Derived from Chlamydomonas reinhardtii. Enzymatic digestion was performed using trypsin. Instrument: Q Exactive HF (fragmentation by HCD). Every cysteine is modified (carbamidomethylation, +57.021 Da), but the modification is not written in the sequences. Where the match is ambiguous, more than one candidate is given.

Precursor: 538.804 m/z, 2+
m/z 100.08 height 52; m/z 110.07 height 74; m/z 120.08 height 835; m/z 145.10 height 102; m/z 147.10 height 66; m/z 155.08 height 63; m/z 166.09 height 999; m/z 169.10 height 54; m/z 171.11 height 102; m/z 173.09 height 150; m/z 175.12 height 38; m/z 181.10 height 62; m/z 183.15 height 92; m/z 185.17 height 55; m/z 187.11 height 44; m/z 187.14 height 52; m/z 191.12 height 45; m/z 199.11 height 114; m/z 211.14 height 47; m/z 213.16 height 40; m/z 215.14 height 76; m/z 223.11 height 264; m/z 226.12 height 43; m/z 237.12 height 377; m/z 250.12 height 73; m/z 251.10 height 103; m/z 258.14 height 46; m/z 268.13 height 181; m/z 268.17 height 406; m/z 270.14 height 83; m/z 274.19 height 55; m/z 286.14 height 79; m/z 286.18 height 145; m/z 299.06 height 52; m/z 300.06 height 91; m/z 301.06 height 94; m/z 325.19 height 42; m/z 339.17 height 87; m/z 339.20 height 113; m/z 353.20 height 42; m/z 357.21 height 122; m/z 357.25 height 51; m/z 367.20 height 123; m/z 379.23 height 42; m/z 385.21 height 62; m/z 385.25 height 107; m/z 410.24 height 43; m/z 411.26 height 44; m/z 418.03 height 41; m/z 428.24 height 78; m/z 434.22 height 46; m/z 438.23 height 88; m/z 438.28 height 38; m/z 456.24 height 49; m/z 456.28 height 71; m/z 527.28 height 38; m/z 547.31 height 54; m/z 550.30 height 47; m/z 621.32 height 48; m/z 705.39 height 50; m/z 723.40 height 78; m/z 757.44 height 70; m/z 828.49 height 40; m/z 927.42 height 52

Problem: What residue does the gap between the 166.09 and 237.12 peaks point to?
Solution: The interval measures 71.03 and matches alanine (A), residue mass 71.04.

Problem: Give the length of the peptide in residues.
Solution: It has 11 residues.

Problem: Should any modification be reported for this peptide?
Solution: None.

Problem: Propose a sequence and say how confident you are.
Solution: ATLVAPTSVAF
Confidence: 0.99

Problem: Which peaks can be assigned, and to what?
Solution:
166.09,y1
120.08,Imm-F
268.17,b3-H2O
237.12,y2
268.13,internal-PTS-H2O
173.09,b2
286.18,b3
199.11,internal-PT
385.25,b4
145.10,a2
171.11,internal-VA
270.14,internal-APT
286.14,internal-PTS
723.40,b8-H2O
215.14,internal-TL
456.28,b5
155.08,b2-H2O
385.21,internal-PTSV
181.10,internal-PT-H2O
185.17,internal-LV-CO
169.10,internal-AP
187.14,internal-TL-CO
357.25,a4
621.32,y6
258.14,internal-SVA
187.11,internal-SV
213.16,internal-LV

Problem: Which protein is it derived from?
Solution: Uncharacterized protein (CHLRE_18g750047v5, A0A2K3CNK7), residues 3698 to 3708; number of other genes with the same peptide: 3.

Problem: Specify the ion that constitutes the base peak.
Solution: m/z 166.09, ion y1, the last residue (F), charge 1+.

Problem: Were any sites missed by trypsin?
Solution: None present.